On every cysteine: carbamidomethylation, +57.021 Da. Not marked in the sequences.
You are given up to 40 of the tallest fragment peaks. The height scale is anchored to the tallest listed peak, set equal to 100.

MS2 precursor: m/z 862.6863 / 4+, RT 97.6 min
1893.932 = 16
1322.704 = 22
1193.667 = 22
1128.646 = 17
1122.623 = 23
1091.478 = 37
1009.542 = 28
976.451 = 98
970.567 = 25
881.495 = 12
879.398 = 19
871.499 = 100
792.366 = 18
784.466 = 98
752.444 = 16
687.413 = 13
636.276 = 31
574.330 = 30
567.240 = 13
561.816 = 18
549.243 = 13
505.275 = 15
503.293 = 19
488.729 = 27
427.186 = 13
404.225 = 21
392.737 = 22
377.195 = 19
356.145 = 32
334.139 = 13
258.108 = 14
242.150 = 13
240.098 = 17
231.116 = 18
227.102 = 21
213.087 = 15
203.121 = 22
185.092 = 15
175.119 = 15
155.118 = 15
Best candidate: ARPVSLQEQLAEQQEADPEEAGTVSPLAVASAR 99%
Precursor mass error: -3.4 ppm
Share of listed intensity explained: 64%
Bonds covered: 15 of 32
Observed mass: 3446.716 Da
Order not fixed by the main ion series: A1-Q7, E8-Q9, Q13-D17, P18-A21, G22-T23, A30-A32
Marked peaks:
mz,ion
175.12,y1
185.09,int SP
213.09,int DP
227.10,int PE
240.10,int QE-18
242.15,int LQ
258.11,int QE
356.15,int PEE
392.74,y8^2
404.23,y4
503.29,y5
505.28,b9^2
561.82,b10^2
574.33,y6
687.41,y7
752.44,b7
784.47,y8
871.50,y9
970.57,y10
1009.54,b9
1122.62,b10
1128.65,y12
1193.67,b11
1322.70,b12
1893.93,b17
Another precursor seems to contribute: VMADDPDLSVSYTVDPSGVSGDAMR [z=3] - b2 231.12, y3 377.20, y5 549.24, y6 636.28, y8 792.37, y9 879.40, y10 976.45, y11 1091.48

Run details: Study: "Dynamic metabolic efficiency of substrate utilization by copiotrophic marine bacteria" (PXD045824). The study's record names Alteromonas macleodii and Ruegeria pomeroyi DSS-3. Conditions of this sample: strain: DSS-3; material: cells; medium: acetate. Proteolytic enzyme: trypsin. Acquired on Orbitrap Fusion.